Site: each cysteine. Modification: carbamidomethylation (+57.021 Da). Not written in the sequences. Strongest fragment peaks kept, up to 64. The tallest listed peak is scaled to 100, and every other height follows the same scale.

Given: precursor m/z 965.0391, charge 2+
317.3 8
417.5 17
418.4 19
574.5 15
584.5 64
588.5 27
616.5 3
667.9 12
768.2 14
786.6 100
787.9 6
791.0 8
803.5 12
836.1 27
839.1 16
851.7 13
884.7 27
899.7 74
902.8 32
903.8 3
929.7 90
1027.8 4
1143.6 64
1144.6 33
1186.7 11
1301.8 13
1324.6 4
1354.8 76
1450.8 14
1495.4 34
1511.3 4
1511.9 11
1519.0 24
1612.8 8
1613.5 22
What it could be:
  [Delta:H(2)C(2)]-SNLAYDIVQLPTGLTGIK (medium)
Observed mass: 1928.064 Da
Identified fragments:
317.3 8 y_3
417.5 17 n/a
418.4 19 y_4
574.5 15 n/a
584.5 64 n/a
588.5 27 y_6
616.5 3 n/a
667.9 12 n/a
768.2 14 n/a
786.6 100 y_8
787.9 6 n/a
791.0 8 n/a
803.5 12 b_7
836.1 27 n/a
839.1 16 n/a
851.7 13 y_16++
884.7 27 b_8-H2O
899.7 74 y_9
902.8 32 b_8
903.8 3 b_8 iso1
929.7 90 n/a
1027.8 4 y_10
1143.6 64 b_10
1144.6 33 b_10 iso1
1186.7 11 n/a
1301.8 13 n/a
1324.6 4 b_12-NH3
1354.8 76 y_13
1450.8 14 n/a
1495.4 34 n/a
1511.3 4 n/a
1511.9 11 b_14
1519.0 24 n/a
1612.8 8 b_15
1613.5 22 n/a

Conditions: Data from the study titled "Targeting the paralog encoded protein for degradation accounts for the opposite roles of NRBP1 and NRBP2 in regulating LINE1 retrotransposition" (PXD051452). Sample: Homo sapiens. Conditions of this sample: strain: MCF-7; material: cells; extract: immunoprecipitate, in-gel trypsin digest. Enzymatic digestion was performed using trypsin. MS2 resolution: low (0.5 m/z tolerance).